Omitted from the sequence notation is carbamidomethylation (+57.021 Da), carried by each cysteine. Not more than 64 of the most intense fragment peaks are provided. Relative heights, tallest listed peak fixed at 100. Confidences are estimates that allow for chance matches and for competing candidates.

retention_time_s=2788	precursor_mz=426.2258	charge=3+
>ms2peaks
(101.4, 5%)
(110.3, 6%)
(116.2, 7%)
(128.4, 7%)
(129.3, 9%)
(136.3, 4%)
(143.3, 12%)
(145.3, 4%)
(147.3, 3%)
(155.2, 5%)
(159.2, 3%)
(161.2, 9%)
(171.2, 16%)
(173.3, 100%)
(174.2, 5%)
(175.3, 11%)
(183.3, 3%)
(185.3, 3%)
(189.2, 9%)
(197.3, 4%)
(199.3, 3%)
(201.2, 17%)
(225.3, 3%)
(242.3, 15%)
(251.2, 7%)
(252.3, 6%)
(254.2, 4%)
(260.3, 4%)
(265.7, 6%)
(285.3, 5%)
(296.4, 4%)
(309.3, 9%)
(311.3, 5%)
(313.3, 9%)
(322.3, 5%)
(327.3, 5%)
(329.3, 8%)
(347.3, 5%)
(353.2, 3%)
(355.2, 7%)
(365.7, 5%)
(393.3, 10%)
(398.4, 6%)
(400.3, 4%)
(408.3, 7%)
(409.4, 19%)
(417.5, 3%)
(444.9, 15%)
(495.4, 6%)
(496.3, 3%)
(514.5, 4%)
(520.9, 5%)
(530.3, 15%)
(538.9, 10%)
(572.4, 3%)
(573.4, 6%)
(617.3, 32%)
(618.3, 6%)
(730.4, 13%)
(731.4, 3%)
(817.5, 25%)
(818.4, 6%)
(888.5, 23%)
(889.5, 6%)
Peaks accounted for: {"173.3": "a2", "175.3": "y1", "201.2": "b2", "260.3": "a3", "309.3": "y5 2+", "322.3": "y2", "393.3": "y3", "409.4": "y7 2+", "444.9": "y8 2+", "495.4": "y9 2+", "530.3": "y4", "538.9": "y10 2+", "617.3": "y5", "618.3": "y5 M+1", "730.4": "y6", "731.4": "y6 M+1", "817.5": "y7", "818.4": "y7 M+1", "888.5": "y8", "889.5": "y8 M+1"}
Best match: TVSTASLSHAFR
Confidence in the match: near certain, 99%
Modifications: none | Molecular formula: C55H89N17O18 | Calculated mass: 1275.6571 Da | Backbone bonds with an ion: 10 of 11 | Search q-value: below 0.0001 | Observed mass: 1275.656 Da | Residues whose order the peaks leave open: T1-V2

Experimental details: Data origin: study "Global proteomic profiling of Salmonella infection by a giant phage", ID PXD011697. The sample: organism: Salmonella enterica serovar Typhimurium; material: cells; medium: M9CA medium with glucose. Protease used: trypsin. The mass spectrometer was Orbitrap Fusion Lumos. Expect fragment mass errors of up to 0.5 m/z.